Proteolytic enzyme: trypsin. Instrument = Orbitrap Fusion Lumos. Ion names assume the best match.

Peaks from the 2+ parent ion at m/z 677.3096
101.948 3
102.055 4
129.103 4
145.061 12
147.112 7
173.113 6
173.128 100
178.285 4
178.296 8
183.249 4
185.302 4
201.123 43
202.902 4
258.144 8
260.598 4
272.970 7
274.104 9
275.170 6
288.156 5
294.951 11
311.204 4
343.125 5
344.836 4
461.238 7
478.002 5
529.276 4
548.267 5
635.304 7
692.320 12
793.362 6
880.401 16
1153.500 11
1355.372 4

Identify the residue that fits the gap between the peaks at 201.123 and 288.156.
Here the gap is 87.033, a match for serine (S) with its residue mass of 87.032.

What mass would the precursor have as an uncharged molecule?
The value is 1352.605 Da, the product of (m/z − 1.00728) and 2.

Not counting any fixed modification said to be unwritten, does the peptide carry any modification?
No, there is none to report.

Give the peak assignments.
imm. E	102.055
y1-H2O	129.103
int(SG)	145.061
y1	147.112
a2	173.128
b2	201.123
y2-NH3	258.144
int(SGE)	274.104
y2	275.170
b3	288.156
y4	461.238
y5	548.267
y6	635.304
y7	692.320
y8	793.362
y9	880.401
y12	1153.500

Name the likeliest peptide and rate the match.
* SLSGESTGSSGEQK	confident